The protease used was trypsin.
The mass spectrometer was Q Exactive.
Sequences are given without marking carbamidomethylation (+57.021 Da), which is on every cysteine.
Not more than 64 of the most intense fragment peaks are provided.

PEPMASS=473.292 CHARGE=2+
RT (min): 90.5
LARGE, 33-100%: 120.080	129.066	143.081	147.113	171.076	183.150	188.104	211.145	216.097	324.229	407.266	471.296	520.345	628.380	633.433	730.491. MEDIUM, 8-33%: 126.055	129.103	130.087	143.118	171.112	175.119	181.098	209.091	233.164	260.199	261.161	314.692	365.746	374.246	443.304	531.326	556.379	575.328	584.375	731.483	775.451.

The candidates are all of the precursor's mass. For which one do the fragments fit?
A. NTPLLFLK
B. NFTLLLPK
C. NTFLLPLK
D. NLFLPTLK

Candidate A. Number of matched b and y ions: 8 for A, 1 for B, 5 for C and 2 for D.

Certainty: 99%
Peak identities:
- immonium F, 120.080
- y1-H2O+, 129.103
- y1-NH3+, 130.087
- y1+, 147.113
- internal PL-CO, 183.150
- a2+, 188.104
- internal PL, 211.145
- b2+, 216.097
- internal LF-CO, 233.164
- y2+, 260.199
- internal LF, 261.161
- internal PLL, 324.229
- y6++, 365.746
- internal LLF, 374.246
- y3+, 407.266
- internal PLLF, 471.296
- y4+, 520.345
- y5+, 633.433
- y6+, 730.491